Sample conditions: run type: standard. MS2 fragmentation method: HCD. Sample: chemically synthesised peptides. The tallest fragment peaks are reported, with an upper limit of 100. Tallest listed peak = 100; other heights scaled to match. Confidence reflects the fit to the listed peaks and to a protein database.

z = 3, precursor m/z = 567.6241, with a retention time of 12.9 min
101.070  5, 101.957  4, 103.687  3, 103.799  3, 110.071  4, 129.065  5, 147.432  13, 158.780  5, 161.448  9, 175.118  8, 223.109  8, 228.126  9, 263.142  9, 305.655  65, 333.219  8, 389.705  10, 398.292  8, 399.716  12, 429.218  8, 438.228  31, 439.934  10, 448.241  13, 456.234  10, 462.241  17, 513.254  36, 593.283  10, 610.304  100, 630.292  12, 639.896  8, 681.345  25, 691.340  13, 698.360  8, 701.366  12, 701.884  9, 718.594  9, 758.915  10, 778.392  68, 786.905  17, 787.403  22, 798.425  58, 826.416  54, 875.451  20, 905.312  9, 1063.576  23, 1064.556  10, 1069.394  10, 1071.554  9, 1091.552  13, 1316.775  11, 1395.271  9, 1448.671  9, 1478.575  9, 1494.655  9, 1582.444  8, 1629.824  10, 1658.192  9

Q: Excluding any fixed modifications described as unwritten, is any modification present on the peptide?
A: No, there is none to report.

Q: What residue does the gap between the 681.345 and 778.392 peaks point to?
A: Gap: 97.047 | Match: proline (P) | Residue mass: 97.053

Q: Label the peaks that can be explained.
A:
175.118  y1+ +R
456.234  y4+ +GHS
513.254  y5+ +G
610.304  y6+ +P
305.655  y6++
681.345  y7+ +A
778.392  y8+ +P
389.705  y8++
875.451  y9+ +P
438.228  y9++
1071.554  y11+ +PV
701.366  y14++ +SSR
786.905  y16++ +GN
129.065  b2+ +GA
630.292  b7+
826.416  b9+ +PV
462.241  b10++ +P
1091.552  b12+ +PA
593.283  y6-NH3+
429.218  y9-H2O++
101.070  a2+
798.425  a9+
110.071  H immonium
787.403  y16++ iso1

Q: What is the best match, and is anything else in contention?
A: GAGNSSRPVPPAPGGHSR
Chance of being right: 99%

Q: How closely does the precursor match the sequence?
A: The calculated value is m/z 567.6240, and the resulting error is +0.1 ppm.

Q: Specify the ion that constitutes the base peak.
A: m/z 610.304 is due to y6+, that is, the last 6 residues (PGGHSR), charge 1+.